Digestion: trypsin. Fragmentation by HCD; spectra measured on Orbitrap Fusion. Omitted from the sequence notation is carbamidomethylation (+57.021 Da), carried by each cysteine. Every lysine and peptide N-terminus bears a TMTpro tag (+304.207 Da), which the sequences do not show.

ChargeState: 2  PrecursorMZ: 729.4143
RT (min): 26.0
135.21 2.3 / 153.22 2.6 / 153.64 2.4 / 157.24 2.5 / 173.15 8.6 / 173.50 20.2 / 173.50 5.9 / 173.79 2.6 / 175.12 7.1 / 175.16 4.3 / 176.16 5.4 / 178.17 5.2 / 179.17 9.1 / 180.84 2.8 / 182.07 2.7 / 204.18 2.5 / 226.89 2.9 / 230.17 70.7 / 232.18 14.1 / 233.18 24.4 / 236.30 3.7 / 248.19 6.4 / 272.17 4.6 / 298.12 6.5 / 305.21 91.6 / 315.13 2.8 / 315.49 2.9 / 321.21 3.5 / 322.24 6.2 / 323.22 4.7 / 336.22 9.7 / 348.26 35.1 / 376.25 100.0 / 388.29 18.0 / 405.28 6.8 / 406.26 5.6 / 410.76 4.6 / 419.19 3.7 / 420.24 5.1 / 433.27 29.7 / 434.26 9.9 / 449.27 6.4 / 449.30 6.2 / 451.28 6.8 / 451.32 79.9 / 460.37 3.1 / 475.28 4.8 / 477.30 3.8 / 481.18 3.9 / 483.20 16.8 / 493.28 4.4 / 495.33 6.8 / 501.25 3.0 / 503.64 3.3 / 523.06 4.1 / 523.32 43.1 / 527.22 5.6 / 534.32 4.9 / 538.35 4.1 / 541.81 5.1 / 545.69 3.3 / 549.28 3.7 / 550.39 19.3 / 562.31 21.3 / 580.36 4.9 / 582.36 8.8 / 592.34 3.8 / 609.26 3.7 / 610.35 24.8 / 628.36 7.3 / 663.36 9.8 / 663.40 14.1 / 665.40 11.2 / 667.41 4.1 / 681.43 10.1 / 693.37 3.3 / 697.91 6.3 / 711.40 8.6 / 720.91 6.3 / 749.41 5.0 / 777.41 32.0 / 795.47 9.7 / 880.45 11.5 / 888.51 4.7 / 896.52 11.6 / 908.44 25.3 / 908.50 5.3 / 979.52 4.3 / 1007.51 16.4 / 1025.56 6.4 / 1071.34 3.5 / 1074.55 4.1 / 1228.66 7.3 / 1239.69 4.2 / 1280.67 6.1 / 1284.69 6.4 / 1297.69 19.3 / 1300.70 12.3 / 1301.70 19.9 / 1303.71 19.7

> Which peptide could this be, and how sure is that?
- QETNMVK [almost certain]

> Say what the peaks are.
{"451.32": "y1", "550.39": "y2", "681.43": "y3", "795.47": "y4", "896.52": "y5", "1025.56": "y6", "433.27": "b1", "562.31": "b2", "663.36": "b3", "777.41": "b4", "908.44": "b5", "1007.51": "b6", "405.28": "a1", "534.32": "a2", "749.41": "a4", "880.45": "a5", "979.52": "a6", "720.91": "precursor-NH3^2", "305.21": "tag ion"}

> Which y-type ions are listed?
y1, y2, y3, y4, y5 and y6.

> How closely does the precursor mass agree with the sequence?
That is an error of -4.4 ppm, since the calculated m/z is 729.4175.